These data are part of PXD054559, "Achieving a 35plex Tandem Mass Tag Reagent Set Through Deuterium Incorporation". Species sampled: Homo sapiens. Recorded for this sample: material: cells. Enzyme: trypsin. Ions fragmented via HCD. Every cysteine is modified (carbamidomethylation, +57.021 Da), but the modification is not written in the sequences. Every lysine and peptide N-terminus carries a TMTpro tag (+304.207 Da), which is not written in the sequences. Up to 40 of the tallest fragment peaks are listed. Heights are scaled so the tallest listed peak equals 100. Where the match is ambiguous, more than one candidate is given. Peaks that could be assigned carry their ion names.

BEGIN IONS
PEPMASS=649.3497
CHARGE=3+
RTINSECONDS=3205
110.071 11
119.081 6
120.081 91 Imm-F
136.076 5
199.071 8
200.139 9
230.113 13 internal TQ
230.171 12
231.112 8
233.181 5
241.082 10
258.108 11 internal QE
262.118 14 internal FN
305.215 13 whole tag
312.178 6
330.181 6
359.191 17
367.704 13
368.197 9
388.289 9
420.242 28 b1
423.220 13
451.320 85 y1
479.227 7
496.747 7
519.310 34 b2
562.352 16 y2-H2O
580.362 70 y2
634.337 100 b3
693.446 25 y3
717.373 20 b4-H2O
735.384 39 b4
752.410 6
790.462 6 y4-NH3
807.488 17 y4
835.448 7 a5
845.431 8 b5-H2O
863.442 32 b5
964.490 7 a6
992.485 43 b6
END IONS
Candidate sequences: {"DVDTQEFNLEK": "99%"}
PTMs: only the fixed ones
Chemical formula: C73[13C]14H138N16[15N]4O29
Mass error: -0.9 ppm
Organism: Homo sapiens
Neutral mass: 1945.027 Da
Residues whose order the peaks leave open: none